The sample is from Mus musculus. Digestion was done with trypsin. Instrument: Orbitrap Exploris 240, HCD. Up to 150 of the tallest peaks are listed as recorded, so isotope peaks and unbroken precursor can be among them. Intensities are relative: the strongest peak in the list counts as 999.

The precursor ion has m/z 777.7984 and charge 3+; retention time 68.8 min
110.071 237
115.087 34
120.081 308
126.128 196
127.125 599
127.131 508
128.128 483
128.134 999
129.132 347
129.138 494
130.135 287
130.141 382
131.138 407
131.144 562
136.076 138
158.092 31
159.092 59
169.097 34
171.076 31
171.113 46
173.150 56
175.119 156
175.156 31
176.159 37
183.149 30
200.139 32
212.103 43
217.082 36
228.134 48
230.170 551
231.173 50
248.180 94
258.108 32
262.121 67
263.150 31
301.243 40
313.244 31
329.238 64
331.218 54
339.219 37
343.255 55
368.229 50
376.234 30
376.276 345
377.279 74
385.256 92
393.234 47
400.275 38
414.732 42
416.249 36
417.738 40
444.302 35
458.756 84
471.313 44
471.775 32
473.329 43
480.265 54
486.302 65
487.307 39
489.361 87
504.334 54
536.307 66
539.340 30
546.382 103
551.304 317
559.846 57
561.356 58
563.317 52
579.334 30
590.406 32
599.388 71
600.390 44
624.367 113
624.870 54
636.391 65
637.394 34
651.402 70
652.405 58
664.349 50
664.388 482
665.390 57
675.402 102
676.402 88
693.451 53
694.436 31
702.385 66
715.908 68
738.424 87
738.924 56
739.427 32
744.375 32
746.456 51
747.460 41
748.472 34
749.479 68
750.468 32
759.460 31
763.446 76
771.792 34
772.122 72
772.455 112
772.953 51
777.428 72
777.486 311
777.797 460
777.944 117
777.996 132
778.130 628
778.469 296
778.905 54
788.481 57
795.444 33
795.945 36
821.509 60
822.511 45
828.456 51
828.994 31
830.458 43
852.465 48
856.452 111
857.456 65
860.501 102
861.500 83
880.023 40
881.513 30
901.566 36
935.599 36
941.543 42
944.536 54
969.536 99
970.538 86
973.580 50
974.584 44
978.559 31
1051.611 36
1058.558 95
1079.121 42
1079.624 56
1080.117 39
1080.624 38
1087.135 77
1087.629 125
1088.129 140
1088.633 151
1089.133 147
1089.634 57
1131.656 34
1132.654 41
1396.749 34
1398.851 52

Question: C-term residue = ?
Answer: Lysine [K].

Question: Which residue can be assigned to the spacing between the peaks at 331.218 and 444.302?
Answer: Observed difference: 113.084. Matching residue: leucine or isoleucine (L/I). Residue mass: 113.084.

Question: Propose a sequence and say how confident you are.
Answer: [TMT6plex]-TIEELEK[TMT6plex]ELLNGQK[TMT6plex] (prob. 99%)

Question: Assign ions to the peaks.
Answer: tag reporter 128.134 | precursor^3 isotope 778.130 | tag reporter 127.125 | tag reporter 131.144 | whole tag 230.170 | tag reporter 127.131 | tag reporter 129.138 | tag reporter 128.128 | precursor^3 777.797 | tag reporter 131.138 | tag reporter 130.141 | tag reporter 129.132 | y1 376.276 | precursor^3 2nd isotope 778.469 | tag reporter 130.135 | tag reporter 126.128 | b9^2 772.455 | y4 675.402 | y4 isotope 676.402 | b9-H2O^2 763.446 | y1 isotope 377.279 | precursor-NH3^3 772.122 | b8^2 715.908 | b4 702.385 | y3 561.356 | y5 788.481 | y12^2 944.536 | b1 331.218 | y2 504.334 | b9^2 isotope 772.953 | whole tag isotope 231.173 | internal-LEK[TMT6plex] 600.390 | y11^2 880.023 | y6 901.566 | b2 444.302 | precursor-H2O^3 771.792 | y8^2 694.436 | b10^2 828.994 | b13^2 978.559